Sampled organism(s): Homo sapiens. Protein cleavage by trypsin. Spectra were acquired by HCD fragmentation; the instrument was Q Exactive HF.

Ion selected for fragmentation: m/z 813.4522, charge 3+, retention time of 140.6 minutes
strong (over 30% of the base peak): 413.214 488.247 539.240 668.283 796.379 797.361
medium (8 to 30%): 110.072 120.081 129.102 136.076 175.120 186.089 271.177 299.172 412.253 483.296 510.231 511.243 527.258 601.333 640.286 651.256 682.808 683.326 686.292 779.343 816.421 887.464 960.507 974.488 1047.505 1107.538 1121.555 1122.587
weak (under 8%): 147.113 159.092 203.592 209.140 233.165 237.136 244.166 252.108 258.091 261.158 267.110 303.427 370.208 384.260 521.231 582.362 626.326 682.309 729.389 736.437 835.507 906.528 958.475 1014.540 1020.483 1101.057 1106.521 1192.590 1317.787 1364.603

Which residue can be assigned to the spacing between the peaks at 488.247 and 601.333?
For a gap of 113.086, the match is leucine or isoleucine (L/I), with residue mass 113.084.

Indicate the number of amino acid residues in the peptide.
25 residues.

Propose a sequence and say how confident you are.
GGALLAVKPLGPTAAFSASQIPSER (99%)

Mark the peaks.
[(120.081, "imm F"), (175.120, "y_1"), (186.089, "b_3"), (271.177, "a_4"), (299.172, "b_4"), (384.260, "a_5"), (412.253, "b_5"), (483.296, "b_6"), (488.247, "y_4"), (582.362, "b_7"), (601.333, "y_5"), (729.389, "y_6"), (816.421, "y_7"), (887.464, "y_8"), (974.488, "y_9"), (1121.555, "y_10"), (1192.590, "y_11"), (1317.787, "b_15")]

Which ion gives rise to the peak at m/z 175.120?
For m/z 175.120, the assignment is y_1: the last residue (R), charge 1+.

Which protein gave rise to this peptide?
Phosphatidylinositol 4-phosphate 5-kinase type-1 gamma (PIP5K1C, O60331), residues 460 to 484.

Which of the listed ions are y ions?
y1, y4, y5, y6, y7, y8, y9, y10 and y11.